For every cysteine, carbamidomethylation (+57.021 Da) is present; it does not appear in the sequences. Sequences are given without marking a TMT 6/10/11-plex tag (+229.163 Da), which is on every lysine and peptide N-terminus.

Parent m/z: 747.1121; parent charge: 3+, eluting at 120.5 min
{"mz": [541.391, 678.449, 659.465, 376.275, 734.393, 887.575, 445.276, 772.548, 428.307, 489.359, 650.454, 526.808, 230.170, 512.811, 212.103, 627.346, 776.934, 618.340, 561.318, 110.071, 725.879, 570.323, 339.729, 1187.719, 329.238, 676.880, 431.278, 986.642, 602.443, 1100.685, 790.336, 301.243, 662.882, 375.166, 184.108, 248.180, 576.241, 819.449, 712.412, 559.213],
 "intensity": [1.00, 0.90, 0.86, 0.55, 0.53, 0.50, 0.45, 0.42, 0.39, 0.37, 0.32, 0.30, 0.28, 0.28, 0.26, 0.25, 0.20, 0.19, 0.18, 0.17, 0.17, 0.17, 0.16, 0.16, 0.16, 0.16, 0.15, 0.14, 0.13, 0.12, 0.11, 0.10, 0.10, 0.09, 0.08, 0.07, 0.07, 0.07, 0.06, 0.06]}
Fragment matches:
376.28	y1
489.36	y2
602.44	y3
659.47	y4
772.55	y5
887.58	y6
986.64	y7
1100.69	y8
1187.72	y9
329.24	b1
428.31	b2
541.39	b3
678.45	b4
339.73	b4^2
445.28	b6^2
526.81	b7^2
570.32	b8^2
627.35	b9^2
676.88	b10^2
734.39	b11^2
819.45	b13^2
561.32	b8-H2O^2
618.34	b9-H2O^2
725.88	b11-NH3^2
301.24	a1
650.45	a4
184.11	int PN-CO
212.10	int PN
375.17	int PNY
576.24	int PNYSN
110.07	imm. H
230.17	intact tag
Likeliest peptide: VVLHPNYSNVDIGLIK, 99%
Chemical formula: C98[13C]8H173N23[15N]2O27
Theoretical neutral mass: 2238.3142 Da
Precursor mass error: +0.1 ppm
Share of listed intensity explained: 90%
Bonds covered: 14 of 15
Neutral mass: 2238.314 Da
Order taken from the database: P5-N6

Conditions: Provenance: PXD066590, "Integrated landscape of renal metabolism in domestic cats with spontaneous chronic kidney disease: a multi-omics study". Sample source (organism): Felis catus. The sample: material: kidney medulla. For digestion, trypsin was used. MS/MS acquired on Orbitrap Fusion Lumos.